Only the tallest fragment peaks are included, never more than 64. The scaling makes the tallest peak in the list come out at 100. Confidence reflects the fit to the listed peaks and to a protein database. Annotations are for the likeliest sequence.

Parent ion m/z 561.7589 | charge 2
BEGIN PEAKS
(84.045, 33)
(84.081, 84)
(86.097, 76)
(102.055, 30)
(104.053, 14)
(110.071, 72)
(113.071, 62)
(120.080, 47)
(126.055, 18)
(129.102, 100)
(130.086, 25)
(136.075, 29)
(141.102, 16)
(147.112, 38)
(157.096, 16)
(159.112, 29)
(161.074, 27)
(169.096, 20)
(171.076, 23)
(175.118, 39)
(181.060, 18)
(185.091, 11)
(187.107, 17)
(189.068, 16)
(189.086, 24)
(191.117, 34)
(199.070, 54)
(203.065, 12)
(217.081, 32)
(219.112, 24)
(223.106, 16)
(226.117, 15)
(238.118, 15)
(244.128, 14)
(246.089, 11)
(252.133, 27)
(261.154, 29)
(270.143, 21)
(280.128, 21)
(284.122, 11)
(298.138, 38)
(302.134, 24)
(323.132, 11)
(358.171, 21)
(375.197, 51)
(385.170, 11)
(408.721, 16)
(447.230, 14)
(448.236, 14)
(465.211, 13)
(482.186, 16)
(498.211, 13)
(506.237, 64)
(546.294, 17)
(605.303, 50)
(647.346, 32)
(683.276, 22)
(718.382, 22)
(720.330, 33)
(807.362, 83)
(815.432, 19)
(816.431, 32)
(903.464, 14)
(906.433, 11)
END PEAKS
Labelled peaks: y1 (147.112), y2 (261.154), y3 (375.197), y4 (506.237), y5 (605.303), y6 (720.330), y7 (807.362), y8 (906.433), b2 (217.081), y1-H2O (129.102), y1-NH3 (130.086), y2-NH3 (244.128), y3-NH3 (358.171), b2-H2O (199.070), b3-H2O (298.138), b4-H2O (385.170), a1 (102.055), a2 (189.086), internal VSD-H2O (284.122), internal VSD (302.134), Imm-E-H2O (84.045), Imm-K-NH3 (84.081), Imm-M (104.053)
Match: ESVSDVMNNK
Certainty: confident, 99%
Modified residues: none | Formula: C44H75N13O19S | Calculated mass: 1121.5023 Da | Share of listed intensity explained: 47% | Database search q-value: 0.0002 | Order taken from the database: E1-S2

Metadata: The study's record names Aedes aegypti and Dengue virus. Proteins were proteolysed with trypsin.